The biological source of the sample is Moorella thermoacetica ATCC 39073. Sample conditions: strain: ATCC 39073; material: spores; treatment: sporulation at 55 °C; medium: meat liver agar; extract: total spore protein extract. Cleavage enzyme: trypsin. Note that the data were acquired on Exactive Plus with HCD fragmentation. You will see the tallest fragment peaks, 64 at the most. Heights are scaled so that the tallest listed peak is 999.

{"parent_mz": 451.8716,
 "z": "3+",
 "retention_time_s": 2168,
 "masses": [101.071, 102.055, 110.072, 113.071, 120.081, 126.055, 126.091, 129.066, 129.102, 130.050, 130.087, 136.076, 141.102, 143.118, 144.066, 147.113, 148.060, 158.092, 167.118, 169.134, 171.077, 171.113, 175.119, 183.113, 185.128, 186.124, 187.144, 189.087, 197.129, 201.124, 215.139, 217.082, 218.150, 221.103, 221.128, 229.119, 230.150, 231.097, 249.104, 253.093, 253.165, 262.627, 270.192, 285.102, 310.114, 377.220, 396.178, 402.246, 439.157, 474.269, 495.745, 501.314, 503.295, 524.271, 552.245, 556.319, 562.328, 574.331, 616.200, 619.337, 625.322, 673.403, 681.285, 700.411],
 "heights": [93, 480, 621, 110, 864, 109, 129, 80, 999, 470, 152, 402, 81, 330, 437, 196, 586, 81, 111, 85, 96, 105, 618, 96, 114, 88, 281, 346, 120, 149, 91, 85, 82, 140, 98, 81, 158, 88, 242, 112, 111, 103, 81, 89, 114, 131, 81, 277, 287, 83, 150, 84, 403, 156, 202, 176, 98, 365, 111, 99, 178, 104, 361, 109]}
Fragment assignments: 148.060 -> y1 | 249.104 -> y2 | 396.178 -> y3 | 524.271 -> y4 | 625.322 -> y5 | 495.745 -> y8^2 | 217.082 -> b2 | 616.200 -> b5 | 130.050 -> y1-H2O | 231.097 -> y2-H2O | 189.087 -> a2 | 377.220 -> int. TKF | 102.055 -> E immonium | 110.072 -> H immonium | 120.081 -> F immonium
Possible peptides:
  DTM[Oxidation]HDLTKFTE: near certain, 99%
Mods: oxidation on M3
Formula: C57H88N14O22S
Calculated monoisotopic mass: 1352.5918 Da
Precursor error: +0.8 ppm
Cleavages seen: 8 of 10
Source protein: Xylulose kinase (xylB, Q2RGW8)
Organism: Moorella thermoacetica